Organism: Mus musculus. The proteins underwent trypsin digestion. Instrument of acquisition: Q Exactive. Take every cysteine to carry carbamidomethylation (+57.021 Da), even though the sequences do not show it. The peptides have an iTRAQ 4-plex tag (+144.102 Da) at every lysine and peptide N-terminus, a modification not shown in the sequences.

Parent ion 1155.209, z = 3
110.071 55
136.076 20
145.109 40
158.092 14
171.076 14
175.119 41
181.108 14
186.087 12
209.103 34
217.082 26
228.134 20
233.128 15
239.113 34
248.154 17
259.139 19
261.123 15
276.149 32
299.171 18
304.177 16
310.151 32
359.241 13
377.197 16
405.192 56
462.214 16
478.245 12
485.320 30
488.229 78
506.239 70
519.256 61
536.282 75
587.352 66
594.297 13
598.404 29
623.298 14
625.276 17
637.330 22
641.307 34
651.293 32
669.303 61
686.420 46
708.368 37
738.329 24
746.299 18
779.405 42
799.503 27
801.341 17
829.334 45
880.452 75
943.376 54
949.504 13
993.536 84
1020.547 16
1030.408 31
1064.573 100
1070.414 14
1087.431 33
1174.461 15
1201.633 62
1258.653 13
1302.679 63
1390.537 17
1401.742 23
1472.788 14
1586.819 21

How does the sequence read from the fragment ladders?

Precursor record: m/z 1155.209 | charge 3+ | neutral mass 3462.605 Da.

y-ion ladder, read starting at the C-terminus, from H2O plus a proton (19.018):
y1 175.119: +156.101 = R
y? 536.282: +361.163 = an unassigned stretch
y? 637.330: +101.048 = T
y? 708.368: +71.038 = A
y? 779.405: +71.037 = A
y? 880.452: +101.047 = T
y? 993.536: +113.084 = L/I
y? 1064.573: +71.037 = A
y? 1201.633: +137.060 = H
y? 1302.679: +101.046 = T
y? 1401.742: +99.063 = V
y? 1472.788: +71.046 = A
y? 1586.819: +114.031 = N
Taking the last y ion from MH+ leaves 1876.79 = an unassigned stretch

Take a proton (1.007) as the start and read the b series from the N-terminus:
b1 276.149: +275.142 = M with the terminal +144.10
b2 405.192: +129.043 = E
b3 506.239: +101.047 = T
b4 669.303: +163.064 = Y
b5 829.334: +160.031 = C(+57.02)
b6 943.376: +114.042 = N
b7 1030.408: +87.032 = S
b8 1087.431: +57.023 = G
b9 1174.461: +87.030 = S
b11 1390.537: +216.076 = a gap that could be D + T, or E + S

b 1390.537 plus y 1586.819 differs from the neutral mass plus two protons by 487.26 = an unassigned stretch

Combined: METYCNSGS[216.076 Da][487.26 Da]NAVTHALTAAT[361.163 Da]R. These steps give only the mass of each gap. L = Leu or Ile.

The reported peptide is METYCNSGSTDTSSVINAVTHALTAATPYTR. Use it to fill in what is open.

TD weighs 216.075, for the gap of 216.076.
TSSVI weighs 487.264, for the gap of 487.26.
PYT weighs 361.164, for the gap of 361.163.
Total: 3462.615 Da calculated, 3462.605 Da from the precursor.

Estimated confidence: 0.99
Peaks accounted for: y10 1064.57, y9 993.54, b3-H2O 488.23, y4 536.28, y8 880.45, b3 506.24, y12 1302.68, y11 1201.63, b4 669.30, y4-NH3 519.26, b2 405.19, imm H 110.07, b6 943.38, b5 829.33, y7 779.41, y1 175.12, whole tag 145.11, y6 708.37, HA internal 209.10, a4 641.31, TH internal 239.11, b8 1087.43, b4-H2O 651.29, THA internal 310.15, b1 276.15, b7 1030.41, TD internal 217.08, y13 1401.74, y5 637.33, y15 1586.82, imm Y 136.08, IN internal 228.13, y2-NH3 259.14, INA internal 299.17, b11 1390.54, a5 801.34, a1 248.15, a2 377.20, PY-CO internal 233.13, b9 1174.46, PY internal 261.12, y1-NH3 158.09, y14 1472.79, HA-CO internal 181.11, NA internal 186.09, a3 478.25